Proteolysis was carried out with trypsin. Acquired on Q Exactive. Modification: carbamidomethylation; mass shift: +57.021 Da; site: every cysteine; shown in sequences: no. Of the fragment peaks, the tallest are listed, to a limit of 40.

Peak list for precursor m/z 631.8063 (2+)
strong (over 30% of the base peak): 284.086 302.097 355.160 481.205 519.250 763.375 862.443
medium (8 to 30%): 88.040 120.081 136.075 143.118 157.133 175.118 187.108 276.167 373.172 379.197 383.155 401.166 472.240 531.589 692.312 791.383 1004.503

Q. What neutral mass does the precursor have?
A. 1261.598 Da, calculated as (m/z − 1.00728) × 2.

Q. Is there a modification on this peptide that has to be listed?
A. No modification to report.

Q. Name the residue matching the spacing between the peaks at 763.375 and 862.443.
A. Measured gap 99.068 versus residue mass 99.068: a match to valine (V).

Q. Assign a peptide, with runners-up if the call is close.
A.
  EGDVVMLENTR 99%

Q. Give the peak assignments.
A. 175.12 (y1), 276.17 (y2), 519.25 (y4), 763.38 (y6), 862.44 (y7), 302.10 (b3), 401.17 (b4), 284.09 (b3-H2O), 383.16 (b4-H2O), 373.17 (a4), 88.04 (imm(D))

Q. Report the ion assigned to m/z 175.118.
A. The signal at m/z 175.118 is annotated y1: the last residue (R), charge 1+.

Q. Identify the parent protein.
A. Phosphoglycerate kinase (PGK3, B8LCH6, Thalassiosira pseudonana), residues 112 to 122.

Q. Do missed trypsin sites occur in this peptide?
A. Zero.